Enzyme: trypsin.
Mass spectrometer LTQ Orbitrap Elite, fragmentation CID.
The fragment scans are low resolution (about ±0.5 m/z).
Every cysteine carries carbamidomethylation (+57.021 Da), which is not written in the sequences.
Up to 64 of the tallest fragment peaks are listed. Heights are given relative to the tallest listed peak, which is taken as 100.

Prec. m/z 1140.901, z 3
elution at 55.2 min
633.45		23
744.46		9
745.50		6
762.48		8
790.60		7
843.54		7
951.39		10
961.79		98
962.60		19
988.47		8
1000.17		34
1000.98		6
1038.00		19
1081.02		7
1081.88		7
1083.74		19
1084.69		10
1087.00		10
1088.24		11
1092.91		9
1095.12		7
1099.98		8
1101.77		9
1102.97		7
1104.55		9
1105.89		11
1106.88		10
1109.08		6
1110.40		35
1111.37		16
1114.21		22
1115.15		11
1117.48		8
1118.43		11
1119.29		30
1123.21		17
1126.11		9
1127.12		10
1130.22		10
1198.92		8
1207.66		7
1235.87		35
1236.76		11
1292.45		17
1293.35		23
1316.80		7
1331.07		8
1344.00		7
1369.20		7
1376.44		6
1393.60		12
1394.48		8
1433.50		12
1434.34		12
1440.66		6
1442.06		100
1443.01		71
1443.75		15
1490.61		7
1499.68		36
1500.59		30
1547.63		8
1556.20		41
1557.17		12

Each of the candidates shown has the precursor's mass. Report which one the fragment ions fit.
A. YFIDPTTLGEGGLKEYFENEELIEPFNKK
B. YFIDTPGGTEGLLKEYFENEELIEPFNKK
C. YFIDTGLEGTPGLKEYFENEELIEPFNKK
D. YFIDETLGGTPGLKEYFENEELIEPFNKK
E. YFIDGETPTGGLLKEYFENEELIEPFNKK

The answer is A.

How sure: 99%
Peaks accounted for: [(633.45, "y5"), (744.46, "y6-H2O"), (762.48, "y6"), (951.39, "b8"), (961.79, "y25+++"), (988.47, "y8"), (1000.17, "y26+++"), (1088.24, "b19++"), (1114.21, "y18++"), (1117.48, "y9"), (1235.87, "y21++"), (1292.45, "y22++"), (1393.60, "y24++"), (1434.34, "b25-H2O++"), (1442.06, "y25++"), (1499.68, "y26++"), (1556.20, "y27++")]